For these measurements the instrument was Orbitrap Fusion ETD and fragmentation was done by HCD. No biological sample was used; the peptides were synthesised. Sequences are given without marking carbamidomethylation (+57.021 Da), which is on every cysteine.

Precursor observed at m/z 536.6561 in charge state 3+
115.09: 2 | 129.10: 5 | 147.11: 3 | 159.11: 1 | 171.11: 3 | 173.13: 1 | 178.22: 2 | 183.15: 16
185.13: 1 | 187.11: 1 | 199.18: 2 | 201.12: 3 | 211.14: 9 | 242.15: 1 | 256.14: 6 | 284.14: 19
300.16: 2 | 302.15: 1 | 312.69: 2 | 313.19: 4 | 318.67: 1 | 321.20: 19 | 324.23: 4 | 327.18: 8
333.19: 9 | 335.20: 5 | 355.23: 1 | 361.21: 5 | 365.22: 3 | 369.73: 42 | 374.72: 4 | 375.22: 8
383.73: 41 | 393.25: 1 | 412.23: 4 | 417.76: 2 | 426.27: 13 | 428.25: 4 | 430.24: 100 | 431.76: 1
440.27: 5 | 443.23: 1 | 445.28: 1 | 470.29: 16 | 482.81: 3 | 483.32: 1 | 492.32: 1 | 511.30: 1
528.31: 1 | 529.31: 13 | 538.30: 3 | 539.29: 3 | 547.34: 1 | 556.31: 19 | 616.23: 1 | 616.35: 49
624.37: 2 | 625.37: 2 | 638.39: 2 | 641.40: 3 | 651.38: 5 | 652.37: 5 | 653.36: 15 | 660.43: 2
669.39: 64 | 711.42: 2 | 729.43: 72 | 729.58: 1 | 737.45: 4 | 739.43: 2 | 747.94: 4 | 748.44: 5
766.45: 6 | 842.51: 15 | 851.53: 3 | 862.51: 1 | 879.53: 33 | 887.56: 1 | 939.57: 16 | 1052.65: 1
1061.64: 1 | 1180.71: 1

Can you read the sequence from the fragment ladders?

The precursor ion at m/z 536.6561 carries charge 3+, so its neutral mass is 1606.946 Da.

Series: y; read from: C-terminus; start: water plus a proton (19.018):
y1 147.11: +128.09 = K
y2 333.19: +186.08 = W
y3 430.24: +97.05 = P
y4 529.31: +99.07 = V
y5 616.35: +87.04 = S
y6 729.43: +113.08 = L/I
y7 842.51: +113.08 = L/I
y8 939.57: +97.06 = P
y9 1052.65: +113.08 = L/I
y10 1180.71: +128.06 = Q
Final y -> MH+: 427.24 = an unassigned stretch

The b ladder begins at 1.007 (a proton) and is read from the N-terminus:
b2 171.11: +170.10 = tentatively A + V, or G + L/I, order unknown
b3 300.16: +129.05 = E
b4 428.25: +128.09 = K
b5 556.31: +128.06 = Q
b6 669.39: +113.08 = L/I
b7 766.45: +97.06 = P
b8 879.53: +113.08 = L/I

The steps fix [170.10 Da]EKQLPLLSVPWK, where a mass stands for residues that they leave open. Each L may be isoleucine.

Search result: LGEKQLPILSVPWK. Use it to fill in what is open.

170.10 = LG (calculated 170.106)
Its calculated mass is 1606.945 Da, and the precursor gives 1606.946.

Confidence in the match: confident
Marked peaks:
129.10 y1-18
147.11 y1
159.11 internal SV-28
171.11 b2
173.13 internal LS-28
183.15 internal LP-28
187.11 internal SV
201.12 internal LS
211.14 internal LP
242.15 internal QL
256.14 internal PW-28
284.14 internal PW
300.16 b3
324.23 internal LPI
333.19 y2
335.20 b6^2+
365.22 y6^2+
374.72 b7-18^2+
375.22 b7-17^2+
383.73 b7^2+
412.23 y3-18
428.25 b4
430.24 y3
431.76 b8-17^2+
440.27 b8^2+
443.23 internal GEKQ
470.29 y8^2+
511.30 y4-18
528.31 a5
529.31 y4
538.30 b5-18
556.31 b5
616.35 y5
638.39 b12^2+
641.40 a6
651.38 b6-18
652.37 b6-17
669.39 b6
711.42 y6-18
729.43 y6
739.43 y13-17^2+
747.94 y13^2+
748.44 y13^2+ isotope
766.45 b7
842.51 y7
851.53 a8
879.53 b8
939.57 y8
1052.65 y9
1061.64 b10-18
1180.71 y10